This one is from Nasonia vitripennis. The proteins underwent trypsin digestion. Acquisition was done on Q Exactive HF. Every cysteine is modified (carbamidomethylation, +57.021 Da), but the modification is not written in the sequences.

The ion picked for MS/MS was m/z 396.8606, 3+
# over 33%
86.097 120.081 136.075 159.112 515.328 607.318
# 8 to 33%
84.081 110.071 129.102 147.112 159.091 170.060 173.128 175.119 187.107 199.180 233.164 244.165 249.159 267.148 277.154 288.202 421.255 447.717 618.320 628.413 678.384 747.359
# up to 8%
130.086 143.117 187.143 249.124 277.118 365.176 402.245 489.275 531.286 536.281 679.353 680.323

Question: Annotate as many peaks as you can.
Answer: {"y1 +R": 175.119, "y4 +AKD": 489.275, "y5 +E": 618.320, "y6 +E": 747.359, "y7(2+) +F": 447.717, "y6-18(2+)": 365.176, "a2": 267.148, "K-17 immonium": 84.081, "F immonium": 120.081}

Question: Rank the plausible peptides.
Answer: FFFEEAKDR - secure, 99%

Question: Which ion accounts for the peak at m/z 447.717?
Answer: mz=447.717; ion=y7(2+); description=the last 7 residues (FEEAKDR), charge 2+

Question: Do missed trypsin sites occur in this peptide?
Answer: The chain stayed uncut after K7, which makes 1.

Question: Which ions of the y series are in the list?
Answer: y1, y4, y5, y6 and y7.